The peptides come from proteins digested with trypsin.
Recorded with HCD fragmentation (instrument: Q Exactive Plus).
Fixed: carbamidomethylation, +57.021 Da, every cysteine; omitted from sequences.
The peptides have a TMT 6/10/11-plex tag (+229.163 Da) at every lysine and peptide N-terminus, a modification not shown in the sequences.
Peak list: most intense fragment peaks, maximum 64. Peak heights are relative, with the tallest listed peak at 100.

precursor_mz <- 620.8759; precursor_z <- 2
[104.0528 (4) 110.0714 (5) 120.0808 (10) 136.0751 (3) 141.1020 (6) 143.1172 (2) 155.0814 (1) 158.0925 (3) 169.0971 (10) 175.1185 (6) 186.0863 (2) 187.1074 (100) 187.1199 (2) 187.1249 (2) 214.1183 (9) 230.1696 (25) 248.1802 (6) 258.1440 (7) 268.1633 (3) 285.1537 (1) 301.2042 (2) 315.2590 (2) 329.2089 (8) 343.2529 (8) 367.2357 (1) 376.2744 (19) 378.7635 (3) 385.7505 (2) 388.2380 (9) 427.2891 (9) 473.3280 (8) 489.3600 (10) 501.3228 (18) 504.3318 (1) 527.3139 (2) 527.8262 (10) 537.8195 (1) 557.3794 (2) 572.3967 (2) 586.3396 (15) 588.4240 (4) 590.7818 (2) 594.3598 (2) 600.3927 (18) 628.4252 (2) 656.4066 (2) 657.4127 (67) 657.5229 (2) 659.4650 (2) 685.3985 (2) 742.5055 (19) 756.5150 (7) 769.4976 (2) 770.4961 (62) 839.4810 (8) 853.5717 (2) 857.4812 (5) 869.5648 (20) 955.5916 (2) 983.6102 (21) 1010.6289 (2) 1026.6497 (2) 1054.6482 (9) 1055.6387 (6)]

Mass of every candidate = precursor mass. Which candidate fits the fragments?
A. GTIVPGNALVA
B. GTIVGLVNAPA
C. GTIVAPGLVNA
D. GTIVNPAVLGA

Option B: GTIVGLVNAPA.

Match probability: 0.99
Labelled peaks:
y2	187.11
y3	258.14
b2	388.24
b3	501.32
b4	600.39
b5	657.41
b6	770.50
b7	869.56
b8	983.61
b9	1054.65
y2-H2O	169.10
a3	473.33
a4	572.40
a6	742.51
a9	1026.65
NA-CO internal	158.09
NA internal	186.09
VN internal	214.12
VNA internal	285.15
tag ion	230.17